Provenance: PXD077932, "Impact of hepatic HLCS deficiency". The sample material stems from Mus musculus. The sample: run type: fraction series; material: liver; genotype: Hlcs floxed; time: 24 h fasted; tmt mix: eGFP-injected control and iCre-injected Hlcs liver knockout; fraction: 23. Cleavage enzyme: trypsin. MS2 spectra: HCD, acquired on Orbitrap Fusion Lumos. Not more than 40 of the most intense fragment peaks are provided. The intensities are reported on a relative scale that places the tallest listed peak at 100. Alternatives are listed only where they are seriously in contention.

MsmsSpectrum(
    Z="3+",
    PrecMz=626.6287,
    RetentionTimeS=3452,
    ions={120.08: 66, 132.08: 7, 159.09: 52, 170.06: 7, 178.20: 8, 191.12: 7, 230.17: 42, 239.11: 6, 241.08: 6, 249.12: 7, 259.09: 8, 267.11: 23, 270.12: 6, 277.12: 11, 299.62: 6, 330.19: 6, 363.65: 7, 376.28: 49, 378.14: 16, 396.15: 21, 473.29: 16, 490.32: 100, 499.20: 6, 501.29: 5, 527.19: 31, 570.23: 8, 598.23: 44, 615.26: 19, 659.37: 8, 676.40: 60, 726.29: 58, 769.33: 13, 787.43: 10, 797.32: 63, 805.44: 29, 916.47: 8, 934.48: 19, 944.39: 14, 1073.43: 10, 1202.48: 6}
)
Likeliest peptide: HEEMAQAFEEWNK[TMT6plex] [confident]
Mods: a TMT 6/10/11-plex tag on K13 | Molecular formula: C80[13C]4H121N20[15N]O26S | Calculated mass: 1876.8617 Da | Error: +1.4 ppm | Backbone bonds with an ion: 11 of 12 | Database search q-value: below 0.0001 | From protein: 6-phosphogluconate dehydrogenase, decarboxylating (Pgd, Q9DCD0) | Protein positions: 213-225 | Precursor neutral mass: 1876.864 Da
Labelled peaks: y2 = 490.32; immonium F = 120.08; b7 = 797.32; y3 = 676.40; b6 = 726.29; immonium W = 159.09; y1 = 376.28; b5 = 598.23; cleaved tag = 230.17; b4 = 527.19; y4 = 805.44; b2 = 267.11; b3 = 396.15; y5 = 934.48; b3-H2O = 378.14; y2-NH3 = 473.29; b8 = 944.39; a7 = 769.33; FE internal = 277.12; b9 = 1073.43; y4-H2O = 787.43; y5-H2O = 916.47; EE internal = 259.09; a5 = 570.23; y3-NH3 = 659.37; b6²⁺ = 363.65; FE-CO internal = 249.12; b10 = 1202.48; a2 = 239.11; EE-H2O internal = 241.08; y3-NH3²⁺ = 330.19; a4 = 499.20; b5²⁺ = 299.62